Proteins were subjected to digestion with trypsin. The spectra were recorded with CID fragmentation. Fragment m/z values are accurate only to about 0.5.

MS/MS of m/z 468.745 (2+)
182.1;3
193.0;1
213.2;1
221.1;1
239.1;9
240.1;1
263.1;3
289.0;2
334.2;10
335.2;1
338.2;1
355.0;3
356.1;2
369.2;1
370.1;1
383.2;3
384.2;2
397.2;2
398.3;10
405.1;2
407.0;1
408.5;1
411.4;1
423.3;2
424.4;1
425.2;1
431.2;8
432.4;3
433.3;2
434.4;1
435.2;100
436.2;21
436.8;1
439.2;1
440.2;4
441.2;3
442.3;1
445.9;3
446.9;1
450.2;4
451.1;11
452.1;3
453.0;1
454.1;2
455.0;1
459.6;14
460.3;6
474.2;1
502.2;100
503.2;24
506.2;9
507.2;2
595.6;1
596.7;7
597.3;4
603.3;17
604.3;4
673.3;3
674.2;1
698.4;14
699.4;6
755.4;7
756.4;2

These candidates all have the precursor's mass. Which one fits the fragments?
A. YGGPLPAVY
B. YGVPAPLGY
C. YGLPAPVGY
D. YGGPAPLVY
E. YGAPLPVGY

C; YGLPAPVGY. Count of matched b and y ions: 3 for A, 5 for B, 12 for C, 4 for D and 8 for E.

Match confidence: 99%
Peak identities: 182.1 -> y1, 239.1 -> y2, 435.2 -> y4, 506.2 -> y5, 603.3 -> y6, 334.2 -> b3, 431.2 -> b4, 502.2 -> b5, 698.4 -> b7, 755.4 -> b8, 459.6 -> p-H2O++, 432.4 -> b4 isotope, 436.2 -> y4 isotope, 503.2 -> b5 isotope, 507.2 -> y5 isotope, 604.3 -> y6 isotope, 699.4 -> b7 isotope, 756.4 -> b8 isotope